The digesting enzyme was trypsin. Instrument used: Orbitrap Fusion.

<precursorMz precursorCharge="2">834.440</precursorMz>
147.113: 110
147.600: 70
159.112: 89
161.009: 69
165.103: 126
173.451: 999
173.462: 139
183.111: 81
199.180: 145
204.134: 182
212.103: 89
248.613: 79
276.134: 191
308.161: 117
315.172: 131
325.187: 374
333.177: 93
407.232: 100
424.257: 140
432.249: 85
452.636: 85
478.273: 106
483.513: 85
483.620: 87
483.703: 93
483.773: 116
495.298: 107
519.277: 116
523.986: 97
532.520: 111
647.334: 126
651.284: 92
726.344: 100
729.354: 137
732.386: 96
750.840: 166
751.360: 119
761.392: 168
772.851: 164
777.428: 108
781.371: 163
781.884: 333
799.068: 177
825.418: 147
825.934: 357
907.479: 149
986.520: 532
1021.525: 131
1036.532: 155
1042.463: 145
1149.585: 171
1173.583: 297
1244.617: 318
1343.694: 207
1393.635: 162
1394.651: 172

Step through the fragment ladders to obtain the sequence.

Since the precursor at m/z 834.440 has charge 2+, its neutral mass is 1666.865 Da.

Starting from water plus a proton (19.018), the y series reads from the C-terminus:
y1 147.113: +128.095 = K
y2 204.134: +57.021 = G
y3 333.177: +129.043 = E
y4 432.249: +99.072 = V
y5 519.277: +87.028 = S
y 647.334: +128.057 = a mass that would fit Q, or A + G
y 907.479: +260.145 = a mass that would fit F + L/I
y 1036.532: +129.053 = E
y 1173.583: +137.051 = H
y 1244.617: +71.034 = A
y 1343.694: +99.077 = V
Delta mass, final y ion to intact peptide (MH+): 324.18 = an unresolved gap

Series: b; read from: N-terminus; start: a proton (1.007):
b2 212.103: +211.096 = a mass that would fit N + P
b3 325.187: +113.084 = L/I
b4 424.257: +99.070 = V
b5 495.298: +71.041 = A
b7 761.392: +266.094 = a mass that would fit E + H

From these steps alone: [gap 211.096]LVAHE[gap 260.145][gap 128.057]SVEGK. L stands for leucine or isoleucine, which have the same mass.

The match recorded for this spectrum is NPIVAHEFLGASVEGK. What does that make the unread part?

NP weighs 211.096, for the gap of 211.096.
FL weighs 260.152, for the gap of 260.145.
GA weighs 128.059, for the gap of 128.057.
The whole peptide comes to 1666.868 Da, against 1666.865 measured.

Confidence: firm, 99%
Ion assignments: y1 147.113, y2 204.134, b2 212.103, b3-NH3 308.161, b3 325.187, y3 333.177, b4-NH3 407.232, b4 424.257, y4 432.249, b5-NH3 478.273, b5 495.298, y5 519.277, y7 647.334, b7 761.392, y15²⁺ 777.428, parent-NH3²⁺ 825.934, y9 907.479, y10 1036.532, y11 1173.583, y12 1244.617, y13 1343.694